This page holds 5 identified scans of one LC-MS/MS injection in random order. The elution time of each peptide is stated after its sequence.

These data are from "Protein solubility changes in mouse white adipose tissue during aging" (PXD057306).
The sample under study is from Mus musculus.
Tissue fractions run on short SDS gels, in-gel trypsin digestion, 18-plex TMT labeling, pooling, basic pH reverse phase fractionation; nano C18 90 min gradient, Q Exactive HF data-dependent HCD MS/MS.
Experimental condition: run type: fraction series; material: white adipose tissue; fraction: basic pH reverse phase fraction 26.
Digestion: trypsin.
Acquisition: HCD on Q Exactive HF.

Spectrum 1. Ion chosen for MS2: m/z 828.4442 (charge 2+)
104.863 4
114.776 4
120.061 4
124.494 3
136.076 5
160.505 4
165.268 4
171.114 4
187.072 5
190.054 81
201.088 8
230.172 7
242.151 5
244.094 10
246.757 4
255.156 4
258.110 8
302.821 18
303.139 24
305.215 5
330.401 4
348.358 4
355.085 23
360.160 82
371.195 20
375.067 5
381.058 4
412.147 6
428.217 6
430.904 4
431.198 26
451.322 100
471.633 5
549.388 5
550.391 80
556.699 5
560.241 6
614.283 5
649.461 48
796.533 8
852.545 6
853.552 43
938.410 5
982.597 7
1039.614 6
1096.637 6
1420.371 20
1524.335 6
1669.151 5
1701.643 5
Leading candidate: [Acetyl]-M[Oxidation]LGAEGGEGFVVK[TMTpro]
Posterior probability: 99%
Alternatives: nothing close
Identified fragments:
  451.322 y1
  550.391 y2
  649.461 y3
  796.533 y4
  853.552 y5
  982.597 y6
  1039.614 y7
  1096.637 y8
  190.054 b1
  303.139 b2
  360.160 b3
  431.198 b4
  560.241 b5
  171.114 int(LG)
  187.072 int(EG)
  201.088 int(AE)
  242.151 int(LGA)
  244.094 int(EGG)
  258.110 int(GAE)
  371.195 int(LGAE)
  305.215 cleaved tag
Recorded at 54.9 min

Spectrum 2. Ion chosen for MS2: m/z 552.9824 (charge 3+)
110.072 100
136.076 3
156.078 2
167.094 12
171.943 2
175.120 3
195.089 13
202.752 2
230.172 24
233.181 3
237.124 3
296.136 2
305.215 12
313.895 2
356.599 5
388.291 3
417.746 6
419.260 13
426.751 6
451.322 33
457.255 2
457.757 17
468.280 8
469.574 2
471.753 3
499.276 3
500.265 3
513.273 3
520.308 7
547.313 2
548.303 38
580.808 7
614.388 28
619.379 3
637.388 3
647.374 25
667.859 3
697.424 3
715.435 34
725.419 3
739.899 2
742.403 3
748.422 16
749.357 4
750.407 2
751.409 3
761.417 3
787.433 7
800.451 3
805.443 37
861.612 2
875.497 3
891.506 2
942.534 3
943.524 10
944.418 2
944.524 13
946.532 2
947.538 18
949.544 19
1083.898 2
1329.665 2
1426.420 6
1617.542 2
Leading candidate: [TMTpro]-NEVTGHTYK[TMTpro]
Posterior probability: 99%
Alternatives: nothing close
Identified fragments:
  451.322 y1
  614.388 y2
  715.435 y3
  426.751 y4 2+
  419.260 b1
  548.303 b2
  647.374 b3
  748.422 b4
  805.443 b5
  471.753 b6 2+
  697.424 y3-H2O
  417.746 y4-H2O 2+
  891.506 y5-H2O
  787.433 b5-H2O
  513.273 b7-H2O 2+
  520.308 a2
  619.379 a3
  167.094 int(GH-CO)
  195.089 int(GH)
  296.136 int(TGH)
  110.072 Imm-H
  136.076 Imm-Y
  305.215 cleaved tag
Recorded at 10.8 min

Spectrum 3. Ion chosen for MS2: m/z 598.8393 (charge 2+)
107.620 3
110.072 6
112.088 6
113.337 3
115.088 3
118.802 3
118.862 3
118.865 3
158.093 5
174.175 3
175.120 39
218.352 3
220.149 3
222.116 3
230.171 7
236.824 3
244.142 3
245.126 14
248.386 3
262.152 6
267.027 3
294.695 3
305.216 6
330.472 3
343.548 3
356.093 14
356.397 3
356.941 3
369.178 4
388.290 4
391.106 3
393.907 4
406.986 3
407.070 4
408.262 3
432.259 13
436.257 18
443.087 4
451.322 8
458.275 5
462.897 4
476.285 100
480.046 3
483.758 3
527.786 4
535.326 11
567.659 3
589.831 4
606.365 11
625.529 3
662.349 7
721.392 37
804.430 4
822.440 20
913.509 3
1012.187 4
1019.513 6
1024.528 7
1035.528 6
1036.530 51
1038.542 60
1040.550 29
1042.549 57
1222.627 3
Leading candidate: [TMTpro]-MVADTISR
Posterior probability: 99%
Alternatives: nothing close
Identified fragments:
  175.120 y1
  262.152 y2
  476.285 y4
  662.349 y6
  436.257 b1
  535.326 b2
  606.365 b3
  721.392 b4
  822.440 b5
  158.093 y1-NH3
  244.142 y2-H2O
  245.126 y2-NH3
  458.275 y4-H2O
  804.430 b5-H2O
  408.262 a1
  589.831 parent-H2O 2+
  112.088 Imm-R-NH3
  305.216 cleaved tag
Recorded at 18.5 min

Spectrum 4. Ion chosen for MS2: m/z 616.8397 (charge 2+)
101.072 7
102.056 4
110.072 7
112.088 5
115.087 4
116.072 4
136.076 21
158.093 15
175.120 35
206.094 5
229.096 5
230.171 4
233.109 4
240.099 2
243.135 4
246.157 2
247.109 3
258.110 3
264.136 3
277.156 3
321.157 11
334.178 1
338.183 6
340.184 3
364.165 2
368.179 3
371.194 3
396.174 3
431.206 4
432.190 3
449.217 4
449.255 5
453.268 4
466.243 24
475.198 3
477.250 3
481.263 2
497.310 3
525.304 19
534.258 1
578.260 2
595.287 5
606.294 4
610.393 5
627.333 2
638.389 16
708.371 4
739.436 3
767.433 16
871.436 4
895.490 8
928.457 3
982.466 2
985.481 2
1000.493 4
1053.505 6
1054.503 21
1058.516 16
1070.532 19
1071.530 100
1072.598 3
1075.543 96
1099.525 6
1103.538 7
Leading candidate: [TMTpro]-GYLEQYR
Posterior probability: 99%
Alternatives: nothing close
Identified fragments:
  175.120 y1
  338.183 y2
  466.243 y3
  595.287 y4
  708.371 y5
  871.436 y6
  525.304 b2
  638.389 b3
  767.433 b4
  895.490 b5
  158.093 y1-NH3
  321.157 y2-NH3
  449.217 y3-NH3
  578.260 y4-NH3
  497.310 a2
  610.393 a3
  739.436 a4
  371.194 int(LEQ)
  534.258 int(YLEQ)
  101.072 Imm-Q
  102.056 Imm-E
  112.088 Imm-R-NH3
  136.076 Imm-Y
Recorded at 20.3 min

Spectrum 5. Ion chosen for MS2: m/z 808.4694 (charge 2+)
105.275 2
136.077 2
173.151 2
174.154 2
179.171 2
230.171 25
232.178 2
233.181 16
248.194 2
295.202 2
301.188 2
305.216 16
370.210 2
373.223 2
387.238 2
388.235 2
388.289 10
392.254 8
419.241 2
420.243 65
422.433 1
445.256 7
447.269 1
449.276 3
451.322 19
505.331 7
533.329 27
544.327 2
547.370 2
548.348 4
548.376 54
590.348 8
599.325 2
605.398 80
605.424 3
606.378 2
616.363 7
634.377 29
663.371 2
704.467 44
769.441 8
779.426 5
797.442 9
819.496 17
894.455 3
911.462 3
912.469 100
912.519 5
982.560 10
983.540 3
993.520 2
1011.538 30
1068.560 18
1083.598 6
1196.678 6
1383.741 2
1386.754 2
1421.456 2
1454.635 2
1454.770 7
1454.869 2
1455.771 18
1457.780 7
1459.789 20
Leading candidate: [TMTpro]-DLTYDVGPK[TMTpro]
Posterior probability: 99%
Alternatives: nothing close
Identified fragments:
  451.322 y1
  548.376 y2
  605.398 y3
  704.467 y4
  819.496 y5
  982.560 y6
  1083.598 y7
  420.243 b1
  533.329 b2
  634.377 b3
  797.442 b4
  912.469 b5
  1011.538 b6
  1068.560 b7
  616.363 b3-H2O
  779.426 b4-H2O
  894.455 b5-H2O
  993.520 b6-H2O
  505.331 a2
  606.378 a3
  769.441 a4
  983.540 a6
  136.077 Imm-Y
  305.216 cleaved tag
Recorded at 35.0 min